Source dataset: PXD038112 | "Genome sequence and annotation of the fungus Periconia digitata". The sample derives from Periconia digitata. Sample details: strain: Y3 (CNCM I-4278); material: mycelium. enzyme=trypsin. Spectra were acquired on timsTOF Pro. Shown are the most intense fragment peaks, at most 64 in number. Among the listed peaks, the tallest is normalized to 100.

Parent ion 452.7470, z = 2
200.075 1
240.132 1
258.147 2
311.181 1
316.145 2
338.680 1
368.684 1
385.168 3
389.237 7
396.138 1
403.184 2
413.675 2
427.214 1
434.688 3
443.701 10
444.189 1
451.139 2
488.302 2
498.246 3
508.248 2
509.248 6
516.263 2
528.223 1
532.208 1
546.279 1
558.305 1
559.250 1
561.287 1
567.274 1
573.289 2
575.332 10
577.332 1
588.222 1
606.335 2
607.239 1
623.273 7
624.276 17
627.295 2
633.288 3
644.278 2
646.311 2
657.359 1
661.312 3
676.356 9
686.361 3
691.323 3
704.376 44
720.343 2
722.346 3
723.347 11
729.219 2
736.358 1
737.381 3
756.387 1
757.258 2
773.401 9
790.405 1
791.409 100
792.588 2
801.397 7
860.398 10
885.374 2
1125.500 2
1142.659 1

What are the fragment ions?
m/z 389.237: y3+ +IEK
m/z 488.302: y4+ +V
m/z 575.332: y5+ +S
m/z 704.376: y6+ +E
m/z 791.409: y7+ +S
m/z 516.263: b5+
m/z 558.305: y5-NH3+
m/z 686.361: y6-H2O+
m/z 773.401: y7-H2O+
m/z 498.246: b5-H2O+
m/z 316.145: int ESV

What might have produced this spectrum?
LSESVIEK (confident, 99%)

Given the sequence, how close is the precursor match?
Error -13.1 ppm vs. calculated m/z 452.7529.

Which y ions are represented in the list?
y3, y4, y5, y6 and y7.

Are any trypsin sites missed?
Zero.